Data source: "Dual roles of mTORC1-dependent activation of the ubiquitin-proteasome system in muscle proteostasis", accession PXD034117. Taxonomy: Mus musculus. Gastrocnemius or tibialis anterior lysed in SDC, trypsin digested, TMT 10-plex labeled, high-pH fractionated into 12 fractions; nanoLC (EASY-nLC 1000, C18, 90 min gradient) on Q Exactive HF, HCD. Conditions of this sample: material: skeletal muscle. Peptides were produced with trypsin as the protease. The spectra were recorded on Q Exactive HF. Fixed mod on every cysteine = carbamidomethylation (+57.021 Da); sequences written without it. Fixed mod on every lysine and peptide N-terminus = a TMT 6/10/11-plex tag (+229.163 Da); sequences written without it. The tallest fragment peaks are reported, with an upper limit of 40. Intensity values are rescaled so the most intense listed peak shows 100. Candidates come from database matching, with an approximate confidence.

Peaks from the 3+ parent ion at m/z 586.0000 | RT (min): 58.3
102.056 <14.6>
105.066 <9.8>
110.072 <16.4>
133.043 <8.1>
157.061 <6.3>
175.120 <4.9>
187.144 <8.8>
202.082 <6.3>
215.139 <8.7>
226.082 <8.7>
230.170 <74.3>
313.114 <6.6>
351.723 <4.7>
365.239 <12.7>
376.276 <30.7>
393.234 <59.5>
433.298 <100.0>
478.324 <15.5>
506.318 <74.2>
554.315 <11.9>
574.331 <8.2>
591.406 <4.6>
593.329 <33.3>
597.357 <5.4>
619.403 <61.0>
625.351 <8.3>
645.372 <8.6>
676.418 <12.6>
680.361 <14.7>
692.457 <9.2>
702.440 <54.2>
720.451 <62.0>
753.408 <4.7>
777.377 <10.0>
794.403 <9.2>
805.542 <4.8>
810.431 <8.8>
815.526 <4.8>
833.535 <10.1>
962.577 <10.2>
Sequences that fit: {"YILTLENSCGK": "99%"}
Modifications: only the fixed ones
Elemental formula: C72[13C]8H132N16[15N]2O23S
Precursor error: +7.9 ppm
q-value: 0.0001
Protein match: Titin (Ttn, A2ASS6)
Organism: Mus musculus
Observed mass: 1754.978 Da
Peak labels:
E immonium 102.056
C(cam) immonium 133.043
internal-LT-CO 187.144
internal-NS 202.082
internal-LT 215.139
intact tag 230.170
a1 365.239
y1 376.276
b1 393.234
y2 433.298
a2 478.324
b2 506.318
a3 591.406
y3 593.329
b3 619.403
y4 680.361
a4 692.457
b4-H2O 702.440
b4 720.451
y5-NH3 777.377
y5 794.403
a5 805.542
b5-H2O 815.526
b5 833.535
b6 962.577